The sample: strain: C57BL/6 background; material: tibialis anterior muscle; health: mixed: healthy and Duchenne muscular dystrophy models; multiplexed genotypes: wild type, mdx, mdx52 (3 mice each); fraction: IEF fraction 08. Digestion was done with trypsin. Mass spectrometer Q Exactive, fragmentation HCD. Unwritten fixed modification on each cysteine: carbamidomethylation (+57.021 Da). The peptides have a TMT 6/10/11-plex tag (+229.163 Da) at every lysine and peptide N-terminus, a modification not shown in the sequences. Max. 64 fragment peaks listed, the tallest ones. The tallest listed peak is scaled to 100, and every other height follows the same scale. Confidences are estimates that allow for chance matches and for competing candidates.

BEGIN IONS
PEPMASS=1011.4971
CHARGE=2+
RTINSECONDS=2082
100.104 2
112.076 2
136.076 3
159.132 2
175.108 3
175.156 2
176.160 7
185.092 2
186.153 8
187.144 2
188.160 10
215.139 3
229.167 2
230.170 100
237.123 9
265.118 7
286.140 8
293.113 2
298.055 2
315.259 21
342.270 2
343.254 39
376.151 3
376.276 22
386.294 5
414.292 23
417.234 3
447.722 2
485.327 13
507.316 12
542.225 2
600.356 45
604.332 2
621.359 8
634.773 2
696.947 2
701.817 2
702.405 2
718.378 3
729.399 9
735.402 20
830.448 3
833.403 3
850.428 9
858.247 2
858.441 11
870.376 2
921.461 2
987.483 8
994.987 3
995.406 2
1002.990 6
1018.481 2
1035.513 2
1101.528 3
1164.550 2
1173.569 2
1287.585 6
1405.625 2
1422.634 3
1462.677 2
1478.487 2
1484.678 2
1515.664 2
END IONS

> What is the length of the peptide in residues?
It has 14 residues.

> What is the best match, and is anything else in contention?
LAADEEENADNNMK
Estimated confidence: 99%

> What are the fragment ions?
230.17 whole tag; 315.26 a1; 343.25 b1; 376.28 y1; 386.29 a2; 414.29 b2; 485.33 b3; 507.32 y2; 600.36 b4; 604.33 y3-NH3; 621.36 y3; 718.38 y4-NH3; 729.40 b5; 735.40 y4; 830.45 a6; 833.40 y5-NH3; 850.43 y5; 858.44 b6; 921.46 y6; 987.48 b7; 1002.99 precursor-NH3^2; 1018.48 y7-NH3; 1035.51 y7; 1101.53 b8; 1164.55 y8; 1287.59 b10; 1422.63 y10; 1515.66 b12

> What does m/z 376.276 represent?
Ion y1 is the peak at m/z 376.276: the last residue (K), charge 1+.

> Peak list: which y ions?
y1, y2, y3, y4, y5, y6, y7, y8 and y10.

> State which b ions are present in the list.
b1, b2, b3, b4, b5, b6, b7, b8, b10 and b12.

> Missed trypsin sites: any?
None present.